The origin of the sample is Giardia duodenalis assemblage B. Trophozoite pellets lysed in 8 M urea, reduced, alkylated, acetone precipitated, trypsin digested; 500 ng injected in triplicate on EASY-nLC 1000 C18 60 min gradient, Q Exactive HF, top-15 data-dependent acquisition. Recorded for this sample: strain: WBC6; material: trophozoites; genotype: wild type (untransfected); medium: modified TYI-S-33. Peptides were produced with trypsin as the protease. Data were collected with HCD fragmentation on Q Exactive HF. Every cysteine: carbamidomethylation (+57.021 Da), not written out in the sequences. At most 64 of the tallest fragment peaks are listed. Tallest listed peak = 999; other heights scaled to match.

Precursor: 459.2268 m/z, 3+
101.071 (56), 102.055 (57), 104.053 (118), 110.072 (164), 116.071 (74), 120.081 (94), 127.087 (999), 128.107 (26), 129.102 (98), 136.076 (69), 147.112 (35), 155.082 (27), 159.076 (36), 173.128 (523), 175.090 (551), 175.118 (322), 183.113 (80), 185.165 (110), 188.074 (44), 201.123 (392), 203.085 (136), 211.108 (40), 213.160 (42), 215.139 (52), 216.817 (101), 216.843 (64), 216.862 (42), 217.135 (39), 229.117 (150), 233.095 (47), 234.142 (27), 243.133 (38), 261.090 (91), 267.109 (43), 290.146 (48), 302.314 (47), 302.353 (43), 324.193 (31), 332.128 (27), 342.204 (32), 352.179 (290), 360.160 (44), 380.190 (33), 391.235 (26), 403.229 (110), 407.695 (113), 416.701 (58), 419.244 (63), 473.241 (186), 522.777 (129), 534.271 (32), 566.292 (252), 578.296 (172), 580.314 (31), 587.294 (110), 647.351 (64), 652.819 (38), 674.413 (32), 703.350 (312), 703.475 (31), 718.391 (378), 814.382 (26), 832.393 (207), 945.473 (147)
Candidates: {"AMEVIEHYIDR": "near certain"}
Modifications: none | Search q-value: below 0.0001
Interpreted peaks:
175.118 → y1
290.146 → y2
403.229 → y3
566.292 → y4
703.350 → y5
352.179 → y5 2+
832.393 → y6
416.701 → y6 2+
945.473 → y7
473.241 → y7 2+
522.777 → y8 2+
587.294 → y9 2+
652.819 → y10 2+
203.085 → b2
332.128 → b3
814.382 → y6-H2O
407.695 → y6-H2O 2+
578.296 → y9-H2O 2+
175.090 → a2
185.165 → internal VI-CO
211.108 → internal EV-H2O
213.160 → internal VI
215.139 → internal IE-CO
229.117 → internal EV
233.095 → internal ME-CO
243.133 → internal IE
261.090 → internal ME
267.109 → internal EH
324.193 → internal EVI-H2O
342.204 → internal EVI
360.160 → internal MEV
380.190 → internal IEH
102.055 → immonium E
104.053 → immonium M
110.072 → immonium H
136.076 → immonium Y
Likely also present: TVALDMLR, 2+, precursor 459.76. Ions: b2 201.123, y3 419.244, y4 534.271, y5 647.351, y6 718.391